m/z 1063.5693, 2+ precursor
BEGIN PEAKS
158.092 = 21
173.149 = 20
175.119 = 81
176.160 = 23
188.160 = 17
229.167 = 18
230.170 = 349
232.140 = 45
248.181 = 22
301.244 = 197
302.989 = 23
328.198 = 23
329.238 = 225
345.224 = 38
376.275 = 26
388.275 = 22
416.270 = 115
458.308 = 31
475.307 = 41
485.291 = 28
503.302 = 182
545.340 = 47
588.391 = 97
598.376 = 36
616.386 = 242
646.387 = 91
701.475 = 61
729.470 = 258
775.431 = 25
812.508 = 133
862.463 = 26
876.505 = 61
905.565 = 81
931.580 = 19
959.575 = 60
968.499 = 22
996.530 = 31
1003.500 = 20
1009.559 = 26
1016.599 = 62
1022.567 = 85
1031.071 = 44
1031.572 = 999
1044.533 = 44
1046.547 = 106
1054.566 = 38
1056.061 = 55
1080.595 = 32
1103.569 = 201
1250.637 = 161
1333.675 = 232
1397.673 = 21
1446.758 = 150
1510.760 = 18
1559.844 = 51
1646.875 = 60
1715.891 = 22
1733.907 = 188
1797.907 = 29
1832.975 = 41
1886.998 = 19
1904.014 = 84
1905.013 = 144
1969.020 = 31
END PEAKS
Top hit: (+229.16)-VSSLLM(+15.99)FGPSSETSLLGR
How sure: 99%
Runners-up: none in contention
Mods: a TMT 6/10/11-plex tag on the N-terminus and oxidation on M6
Precursor mass error: -2.4 ppm
Intensity explained: 84%
Backbone bonds with an ion: 16 of 17
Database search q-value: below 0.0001
Peak identities:
1031.57,parent-CH4SO++
230.17,intact tag
729.47,b5
616.39,b4
1333.68,y13-CH4SO
329.24,b1
1103.57,y11
301.24,a1
1733.91,y17-CH4SO
503.30,b3
1250.64,y12
1446.76,y14-CH4SO
812.51,b6-CH4SO
416.27,b2
1046.55,y10
588.39,a4
646.39,y6
175.12,y1
1016.60,b8-CH4SO
876.51,b6
701.48,a5
959.58,b7-CH4SO
1646.88,y16-CH4SO
1559.84,y15-CH4SO
545.34,y5
232.14,y2
475.31,a3
345.22,y3
1054.57,parent-H2O++
598.38,b4-H2O
1080.60,b8
458.31,y4
1797.91,y17
485.29,b3-H2O
862.46,y8
775.43,y7
328.20,y3-NH3
388.28,a2
1397.67,y13
158.09,y1-NH3
1510.76,y14

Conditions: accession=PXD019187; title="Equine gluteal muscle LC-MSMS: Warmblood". The sample originates from Equus caballus. Recorded for this sample: strain: Warmblood; material: gluteus medius muscle; mixed groups: myofibrillar myopathy and control horses in one TMT10 set; extract: RIPA buffer protein extract, tryptic peptides. Enzyme used for proteolysis: trypsin. Analysis was carried out on Q Exactive HF.